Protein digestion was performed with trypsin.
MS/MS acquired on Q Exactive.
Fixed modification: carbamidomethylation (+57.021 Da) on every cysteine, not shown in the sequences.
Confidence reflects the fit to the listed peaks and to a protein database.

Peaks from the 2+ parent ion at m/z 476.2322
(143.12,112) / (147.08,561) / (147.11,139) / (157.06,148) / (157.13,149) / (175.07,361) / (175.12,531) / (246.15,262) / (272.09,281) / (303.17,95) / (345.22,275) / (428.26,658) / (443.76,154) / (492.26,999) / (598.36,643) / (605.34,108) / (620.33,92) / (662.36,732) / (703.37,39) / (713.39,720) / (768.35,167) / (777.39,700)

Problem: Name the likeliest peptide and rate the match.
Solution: SSDGIM[Oxidation]VAR, firm

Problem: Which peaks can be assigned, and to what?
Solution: 147.08 -> a(2), 157.06 -> b(2)-H2O, 175.07 -> b(2), 175.12 -> y(1), 246.15 -> y(2), 272.09 -> b(3)-H2O, 303.17 -> y(5)^2+, 345.22 -> y(3), 428.26 -> y(4)-CH4SO, 492.26 -> y(4), 598.36 -> y(6)-CH4SO, 605.34 -> y(5), 662.36 -> y(6), 713.39 -> y(7)-CH4SO, 777.39 -> y(7)

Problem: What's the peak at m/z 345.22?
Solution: m/z 345.22 is assigned as y(3), that is, the last 3 residues (VAR), charge 1+.